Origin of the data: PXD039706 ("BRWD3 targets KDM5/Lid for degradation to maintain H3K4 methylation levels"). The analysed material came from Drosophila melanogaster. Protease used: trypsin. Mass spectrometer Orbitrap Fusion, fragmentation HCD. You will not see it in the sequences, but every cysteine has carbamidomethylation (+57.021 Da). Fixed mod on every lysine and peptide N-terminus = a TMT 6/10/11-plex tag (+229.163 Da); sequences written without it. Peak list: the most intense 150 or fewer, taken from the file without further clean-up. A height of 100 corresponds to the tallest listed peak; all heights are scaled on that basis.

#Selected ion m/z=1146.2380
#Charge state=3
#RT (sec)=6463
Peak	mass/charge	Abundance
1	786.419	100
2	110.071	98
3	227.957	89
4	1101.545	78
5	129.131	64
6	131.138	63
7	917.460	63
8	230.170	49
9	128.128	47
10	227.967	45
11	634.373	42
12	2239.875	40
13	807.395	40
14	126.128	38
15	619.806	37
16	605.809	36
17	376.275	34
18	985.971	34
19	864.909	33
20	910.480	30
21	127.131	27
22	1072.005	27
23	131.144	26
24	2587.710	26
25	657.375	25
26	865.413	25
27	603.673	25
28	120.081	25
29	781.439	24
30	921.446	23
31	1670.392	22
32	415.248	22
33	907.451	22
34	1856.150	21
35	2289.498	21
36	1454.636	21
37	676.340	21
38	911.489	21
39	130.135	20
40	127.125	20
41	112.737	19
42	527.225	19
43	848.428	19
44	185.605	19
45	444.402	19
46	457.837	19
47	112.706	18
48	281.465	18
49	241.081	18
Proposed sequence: ANIEEMPSHLFDDLENLESIEFGSNK, 99%
Modifications: only the fixed ones | Calculated monoisotopic mass: 3435.6910 Da | Precursor error: +0.3 ppm | Bond coverage: 15 of 25 | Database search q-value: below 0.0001 | Order not shown by the fragments: A1-N2, I3-E4, P7-S8, F11-D12, N16-I20, G23-N25
Assignments:
376.275: y1
634.373: y4
781.439: y5
910.480: y6
415.248: b2
657.375: b4
786.419: b5
917.460: b6
1101.545: b8
619.806: b9(2+)
676.340: b10(2+)
807.395: b12(2+)
864.909: b13(2+)
921.446: b14(2+)
985.971: b15(2+)
110.071: imm H
120.081: imm F
230.170: tag ion
126.128: tag reporter
127.125: tag reporter
127.131: tag reporter
128.128: tag reporter
129.131: tag reporter
130.135: tag reporter
131.138: tag reporter
131.144: tag reporter
865.413: b13(2+) M+1
911.489: y6 M+1